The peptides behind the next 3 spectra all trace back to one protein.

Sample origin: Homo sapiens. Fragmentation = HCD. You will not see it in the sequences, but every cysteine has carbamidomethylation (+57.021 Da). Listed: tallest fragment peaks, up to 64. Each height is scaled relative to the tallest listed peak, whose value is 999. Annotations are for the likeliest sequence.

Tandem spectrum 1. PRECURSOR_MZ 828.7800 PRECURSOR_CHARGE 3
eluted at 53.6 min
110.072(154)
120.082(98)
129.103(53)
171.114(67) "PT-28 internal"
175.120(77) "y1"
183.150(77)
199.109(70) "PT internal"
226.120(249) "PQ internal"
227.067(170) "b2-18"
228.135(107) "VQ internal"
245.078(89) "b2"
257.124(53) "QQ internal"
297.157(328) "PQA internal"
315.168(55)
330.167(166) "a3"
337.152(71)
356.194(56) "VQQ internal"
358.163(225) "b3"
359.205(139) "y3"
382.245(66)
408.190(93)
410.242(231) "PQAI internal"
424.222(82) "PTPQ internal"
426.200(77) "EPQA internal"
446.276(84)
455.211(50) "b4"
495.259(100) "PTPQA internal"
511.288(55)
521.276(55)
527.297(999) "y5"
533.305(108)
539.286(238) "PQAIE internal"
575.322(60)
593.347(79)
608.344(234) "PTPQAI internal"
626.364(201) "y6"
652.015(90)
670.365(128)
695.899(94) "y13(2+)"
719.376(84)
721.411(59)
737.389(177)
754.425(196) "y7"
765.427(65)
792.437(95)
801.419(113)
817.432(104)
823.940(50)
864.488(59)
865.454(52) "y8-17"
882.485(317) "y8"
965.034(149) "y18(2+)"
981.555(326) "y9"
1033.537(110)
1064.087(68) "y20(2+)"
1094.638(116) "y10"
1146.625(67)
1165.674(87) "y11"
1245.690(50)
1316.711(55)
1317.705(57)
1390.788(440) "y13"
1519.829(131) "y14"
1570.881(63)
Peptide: (ac)-SDLPTPQAIEPQAIVQQVPAPSR
Est. probability: 0.99

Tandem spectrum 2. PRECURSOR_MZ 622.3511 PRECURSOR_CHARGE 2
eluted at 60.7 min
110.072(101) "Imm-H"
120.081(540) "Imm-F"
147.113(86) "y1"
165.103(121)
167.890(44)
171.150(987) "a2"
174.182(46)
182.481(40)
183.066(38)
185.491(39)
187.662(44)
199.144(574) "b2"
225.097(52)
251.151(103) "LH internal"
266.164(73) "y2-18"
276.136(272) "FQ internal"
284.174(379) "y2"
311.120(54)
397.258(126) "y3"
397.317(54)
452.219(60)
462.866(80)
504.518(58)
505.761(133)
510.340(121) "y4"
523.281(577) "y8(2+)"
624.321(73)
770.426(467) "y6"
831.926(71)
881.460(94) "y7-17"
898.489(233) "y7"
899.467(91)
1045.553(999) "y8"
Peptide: VVFQEMLLHK
Est. probability: 0.99

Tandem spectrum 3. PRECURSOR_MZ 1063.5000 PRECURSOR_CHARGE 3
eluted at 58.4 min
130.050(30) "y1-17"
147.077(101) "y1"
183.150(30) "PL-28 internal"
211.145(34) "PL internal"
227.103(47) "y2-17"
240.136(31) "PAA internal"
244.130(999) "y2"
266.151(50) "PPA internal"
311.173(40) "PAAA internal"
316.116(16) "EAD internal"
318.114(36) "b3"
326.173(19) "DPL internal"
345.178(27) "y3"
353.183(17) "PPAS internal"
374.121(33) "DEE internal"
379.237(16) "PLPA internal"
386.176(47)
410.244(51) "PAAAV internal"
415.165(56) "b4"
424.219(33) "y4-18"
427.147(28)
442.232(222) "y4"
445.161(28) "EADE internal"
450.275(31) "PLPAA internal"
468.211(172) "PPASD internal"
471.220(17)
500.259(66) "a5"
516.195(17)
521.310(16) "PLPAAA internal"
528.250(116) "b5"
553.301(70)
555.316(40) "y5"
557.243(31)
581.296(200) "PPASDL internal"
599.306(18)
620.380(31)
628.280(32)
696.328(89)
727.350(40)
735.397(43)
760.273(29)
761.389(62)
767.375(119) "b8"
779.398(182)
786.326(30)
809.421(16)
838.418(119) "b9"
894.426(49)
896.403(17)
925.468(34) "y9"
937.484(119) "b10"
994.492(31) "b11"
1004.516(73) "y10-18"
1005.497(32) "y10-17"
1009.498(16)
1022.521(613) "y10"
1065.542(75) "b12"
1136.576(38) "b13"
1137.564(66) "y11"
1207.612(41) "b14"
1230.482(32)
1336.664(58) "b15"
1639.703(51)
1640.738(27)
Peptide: AMDPLPAAAVGAAAEAEADEEADPPASDLPTPQ
Est. probability: 0.99

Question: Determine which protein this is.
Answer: Sorting nexin-8 (SNX8, Q9Y5X2).

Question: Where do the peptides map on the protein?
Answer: AMDPLPAAAVGAAAEAEADEEADPPASDLPTPQ (5-37), SDLPTPQAIEPQAIVQQVPAPSR (31-53), VVFQEMLLHK (114-123).

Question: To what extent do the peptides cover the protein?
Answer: 59 of 465 residues; coverage 13%.